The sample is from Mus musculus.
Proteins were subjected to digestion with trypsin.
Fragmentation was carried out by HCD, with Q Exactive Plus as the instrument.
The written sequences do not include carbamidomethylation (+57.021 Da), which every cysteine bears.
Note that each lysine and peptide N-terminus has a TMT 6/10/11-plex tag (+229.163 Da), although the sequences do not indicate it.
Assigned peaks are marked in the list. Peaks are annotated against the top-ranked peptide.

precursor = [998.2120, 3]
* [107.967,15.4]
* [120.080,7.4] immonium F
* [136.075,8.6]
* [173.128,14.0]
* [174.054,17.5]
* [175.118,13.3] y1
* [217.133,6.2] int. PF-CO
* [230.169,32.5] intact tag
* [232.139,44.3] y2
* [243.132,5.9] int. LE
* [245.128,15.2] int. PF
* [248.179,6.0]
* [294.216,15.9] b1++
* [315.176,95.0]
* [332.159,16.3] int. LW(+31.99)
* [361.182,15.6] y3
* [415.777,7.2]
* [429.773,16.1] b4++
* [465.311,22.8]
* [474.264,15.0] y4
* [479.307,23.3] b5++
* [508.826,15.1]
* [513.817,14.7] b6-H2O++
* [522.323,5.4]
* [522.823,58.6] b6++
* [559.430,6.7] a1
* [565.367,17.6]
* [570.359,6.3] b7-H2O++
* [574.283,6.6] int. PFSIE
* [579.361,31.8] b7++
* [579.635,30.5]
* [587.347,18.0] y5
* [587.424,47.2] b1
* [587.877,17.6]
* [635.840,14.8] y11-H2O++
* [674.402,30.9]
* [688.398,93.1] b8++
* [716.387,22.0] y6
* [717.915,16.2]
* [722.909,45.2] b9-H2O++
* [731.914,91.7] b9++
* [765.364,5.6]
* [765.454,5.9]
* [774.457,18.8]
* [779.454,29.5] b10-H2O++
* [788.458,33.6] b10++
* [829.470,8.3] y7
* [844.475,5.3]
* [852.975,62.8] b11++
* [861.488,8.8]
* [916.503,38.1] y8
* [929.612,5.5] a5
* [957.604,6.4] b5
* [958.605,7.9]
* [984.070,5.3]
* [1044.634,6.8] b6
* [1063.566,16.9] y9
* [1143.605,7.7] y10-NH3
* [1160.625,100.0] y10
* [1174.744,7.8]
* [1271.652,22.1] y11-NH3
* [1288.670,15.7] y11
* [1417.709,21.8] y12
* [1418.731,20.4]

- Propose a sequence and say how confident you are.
  KPSSVSLW(+31.99)SLEQPFSIELIEGR 90%

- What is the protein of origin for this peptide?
  Phosphatidylinositol 4,5-bisphosphate 3-kinase catalytic subunit delta isoform (Pik3cd, O35904), residues 310 to 331 (other genes whose proteins hold it: 1).

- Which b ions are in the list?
  b1, b4, b5, b6, b7, b8, b9, b10 and b11.

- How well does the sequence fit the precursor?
  Compared with the calculated m/z (998.2180), the error amounts to -6.0 ppm.

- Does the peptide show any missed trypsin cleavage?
  It has none.